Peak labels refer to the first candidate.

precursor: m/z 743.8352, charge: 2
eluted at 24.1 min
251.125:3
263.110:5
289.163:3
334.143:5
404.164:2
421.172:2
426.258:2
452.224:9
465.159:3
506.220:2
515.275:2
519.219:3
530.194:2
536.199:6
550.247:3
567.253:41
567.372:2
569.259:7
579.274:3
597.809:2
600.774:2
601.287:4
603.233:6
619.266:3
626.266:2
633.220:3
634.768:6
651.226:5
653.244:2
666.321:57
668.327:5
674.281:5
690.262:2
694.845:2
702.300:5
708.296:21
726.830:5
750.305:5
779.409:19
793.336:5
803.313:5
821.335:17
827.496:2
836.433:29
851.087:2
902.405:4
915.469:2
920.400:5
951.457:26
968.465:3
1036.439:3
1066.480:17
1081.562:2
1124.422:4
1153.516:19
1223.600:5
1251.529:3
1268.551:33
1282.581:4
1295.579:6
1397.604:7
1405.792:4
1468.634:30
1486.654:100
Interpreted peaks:
* 1486.654 = prec
* 666.321 = y5
* 567.253 = y4
* 1268.551 = y11
* 836.433 = y7
* 951.457 = y8
* 708.296 = y12++
* 1153.516 = y10
* 779.409 = y6
* 1066.480 = y9
* 821.335 = b8
* 452.224 = y3
* 1397.604 = y12-H2O
* 536.199 = b5
* 634.768 = y11++
* 793.336 = a8
* 803.313 = b8-H2O
* 920.400 = b9
* 334.143 = b3
* 651.226 = b6
* 902.405 = b9-H2O
* 1251.529 = y11-NH3
* 289.163 = y2
* 465.159 = int. FDSD
* 633.220 = b6-H2O
* 421.172 = b4
* 626.266 = y11-NH3++
Matches:
* AFDSDDGLVDYNR | high, 99%
Chemical formula: C63H91N17O25 | Calculated monoisotopic mass: 1485.6372 Da | Precursor error: +12.5 ppm | Backbone bonds with an ion: 11 of 12 | Residues whose order the peaks leave open: N12-R13

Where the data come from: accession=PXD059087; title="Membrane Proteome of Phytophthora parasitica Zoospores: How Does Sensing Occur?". The sample was sourced from Phytophthora nicotianae. Cleaved with trypsin. These spectra were measured on timsTOF Pro.